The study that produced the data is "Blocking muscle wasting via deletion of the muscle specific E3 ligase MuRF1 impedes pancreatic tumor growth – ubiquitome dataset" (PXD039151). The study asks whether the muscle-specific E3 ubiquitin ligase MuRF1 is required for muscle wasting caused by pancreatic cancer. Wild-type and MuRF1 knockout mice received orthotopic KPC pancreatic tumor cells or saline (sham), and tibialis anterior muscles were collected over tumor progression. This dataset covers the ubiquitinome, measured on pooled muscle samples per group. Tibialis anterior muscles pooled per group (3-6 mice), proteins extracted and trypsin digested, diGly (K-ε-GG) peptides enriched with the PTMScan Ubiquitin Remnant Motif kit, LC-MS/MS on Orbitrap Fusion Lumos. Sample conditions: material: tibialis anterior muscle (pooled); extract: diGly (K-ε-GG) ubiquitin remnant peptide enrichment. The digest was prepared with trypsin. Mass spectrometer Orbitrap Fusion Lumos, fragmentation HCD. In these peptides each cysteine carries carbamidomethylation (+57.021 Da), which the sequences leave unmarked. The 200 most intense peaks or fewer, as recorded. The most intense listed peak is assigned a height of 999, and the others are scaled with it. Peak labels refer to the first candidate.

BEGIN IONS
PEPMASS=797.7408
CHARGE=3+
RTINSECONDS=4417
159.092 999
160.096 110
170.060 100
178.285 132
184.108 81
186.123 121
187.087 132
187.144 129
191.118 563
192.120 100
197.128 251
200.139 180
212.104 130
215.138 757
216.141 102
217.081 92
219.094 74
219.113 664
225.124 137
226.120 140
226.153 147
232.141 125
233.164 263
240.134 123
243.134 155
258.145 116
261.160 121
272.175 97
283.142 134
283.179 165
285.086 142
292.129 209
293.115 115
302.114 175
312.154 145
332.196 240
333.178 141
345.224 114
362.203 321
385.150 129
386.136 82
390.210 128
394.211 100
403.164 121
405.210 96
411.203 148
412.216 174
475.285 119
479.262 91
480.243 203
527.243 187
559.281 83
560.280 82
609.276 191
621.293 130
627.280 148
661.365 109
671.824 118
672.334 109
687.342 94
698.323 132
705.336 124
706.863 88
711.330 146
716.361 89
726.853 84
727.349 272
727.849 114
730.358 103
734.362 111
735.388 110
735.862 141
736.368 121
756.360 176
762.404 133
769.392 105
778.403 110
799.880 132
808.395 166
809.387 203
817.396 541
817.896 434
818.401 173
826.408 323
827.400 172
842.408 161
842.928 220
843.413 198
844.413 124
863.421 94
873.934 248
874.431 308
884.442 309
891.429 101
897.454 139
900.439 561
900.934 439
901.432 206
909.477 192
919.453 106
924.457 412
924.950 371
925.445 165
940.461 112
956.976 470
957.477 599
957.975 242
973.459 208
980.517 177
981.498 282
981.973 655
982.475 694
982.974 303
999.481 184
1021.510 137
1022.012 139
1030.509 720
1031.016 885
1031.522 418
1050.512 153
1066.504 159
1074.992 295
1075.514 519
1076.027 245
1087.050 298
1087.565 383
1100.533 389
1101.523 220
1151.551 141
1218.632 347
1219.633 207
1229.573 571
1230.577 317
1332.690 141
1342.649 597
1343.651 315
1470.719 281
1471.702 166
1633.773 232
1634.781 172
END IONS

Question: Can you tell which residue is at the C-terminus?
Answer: Lysine, K.

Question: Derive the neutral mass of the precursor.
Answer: With 1.00728 as the proton mass, (m/z − 1.00728) × 3 = 2390.201 Da.

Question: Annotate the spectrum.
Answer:
362.203 y3
475.285 y4
661.365 y5
762.404 y6
909.477 y7
980.517 y8
1218.632 y10
778.403 y13^2
842.928 y14^2
900.439 y15^2
956.976 y16^2
1030.509 y17^2
687.342 y17^3
1087.050 y18^2
219.113 b2
332.196 b3
479.262 b4
258.145 y2-NH3
1100.533 y9-NH3
769.392 y13-H2O^2
891.429 y15-H2O^2
1021.510 y17-H2O^2
191.118 a2
159.092 imm. W
160.096 imm. W isotope
192.120 a2 isotope
900.934 y15^2 isotope
901.432 y15^2 2nd isotope
957.477 y16^2 isotope
957.975 y16^2 2nd isotope
1022.012 y17-H2O^2 isotope
1031.016 y17^2 isotope
1031.522 y17^2 2nd isotope
1219.633 y10 isotope

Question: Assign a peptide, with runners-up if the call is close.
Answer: AFIFIDESHITHAFTWLSQK (99%)
Likely interfering peptide: ELWDTLYQLETDKFEFGEK (3+, m/z 797.72): b2 243.134, y3 333.178, y4 480.243, y7 884.442, y8 999.481, y11 1342.649, y13 1633.773